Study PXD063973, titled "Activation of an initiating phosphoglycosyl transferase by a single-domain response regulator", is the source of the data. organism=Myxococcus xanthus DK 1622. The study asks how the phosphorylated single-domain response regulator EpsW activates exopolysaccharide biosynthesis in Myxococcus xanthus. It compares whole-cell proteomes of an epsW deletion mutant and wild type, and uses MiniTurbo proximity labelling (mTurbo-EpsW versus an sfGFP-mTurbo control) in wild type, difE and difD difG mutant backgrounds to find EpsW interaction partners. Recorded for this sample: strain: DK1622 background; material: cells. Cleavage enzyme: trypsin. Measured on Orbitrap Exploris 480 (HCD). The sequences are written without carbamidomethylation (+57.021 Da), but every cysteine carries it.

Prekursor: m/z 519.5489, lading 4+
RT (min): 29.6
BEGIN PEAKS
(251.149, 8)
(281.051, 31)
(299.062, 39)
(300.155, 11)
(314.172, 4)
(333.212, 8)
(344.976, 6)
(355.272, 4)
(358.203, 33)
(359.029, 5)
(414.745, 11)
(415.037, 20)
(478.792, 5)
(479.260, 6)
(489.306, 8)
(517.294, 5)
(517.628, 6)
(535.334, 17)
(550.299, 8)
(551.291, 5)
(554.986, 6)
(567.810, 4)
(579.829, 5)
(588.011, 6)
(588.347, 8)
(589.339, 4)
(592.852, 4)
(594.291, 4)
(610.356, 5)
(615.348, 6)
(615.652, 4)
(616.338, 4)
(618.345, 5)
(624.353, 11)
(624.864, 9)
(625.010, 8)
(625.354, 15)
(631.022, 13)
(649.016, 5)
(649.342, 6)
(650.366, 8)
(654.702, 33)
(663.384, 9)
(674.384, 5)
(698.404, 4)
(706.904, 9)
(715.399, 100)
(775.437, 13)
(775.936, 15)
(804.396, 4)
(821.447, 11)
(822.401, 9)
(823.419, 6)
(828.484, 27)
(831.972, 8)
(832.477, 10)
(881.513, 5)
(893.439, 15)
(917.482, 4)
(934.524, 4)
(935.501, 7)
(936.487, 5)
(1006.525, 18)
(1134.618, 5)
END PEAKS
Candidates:
1) IAEVLHIN[+0.9840]DLKLPEGVSVK: 98%
Precursor error: -0.4 ppm
Share of listed intensity explained: 62%
Bond coverage: 15 of 18
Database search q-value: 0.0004
Protein's organism: Myxococcus xanthus
Annotated peaks: 333.212 is y3 | 489.306 is y5 | 618.345 is y6 | 715.399 is y7 | 358.203 is y7^2 | 828.484 is y8 | 414.745 is y8^2 | 478.792 is y9^2 | 535.334 is y10^2 | 592.852 is y11^2 | 650.366 is y12^2 | 706.904 is y13^2 | 775.437 is y14^2 | 517.294 is y14^3 | 831.972 is y15^2 | 554.986 is y15^3 | 881.513 is y16^2 | 588.011 is y16^3 | 631.022 is y17^3 | 654.702 is y18^3 | 314.172 is b3 | 663.384 is b6 | 1006.525 is b9 | 624.353 is b11^2 | 615.348 is b11-H2O^2 | 251.149 is LH internal | 300.155 is AEV internal | 355.272 is LKL internal | 479.260 is EVLH internal | 517.628 is y14^3 iso1 | 588.347 is y16^3 iso1 | 775.936 is y14^2 iso1 | 832.477 is y15^2 iso1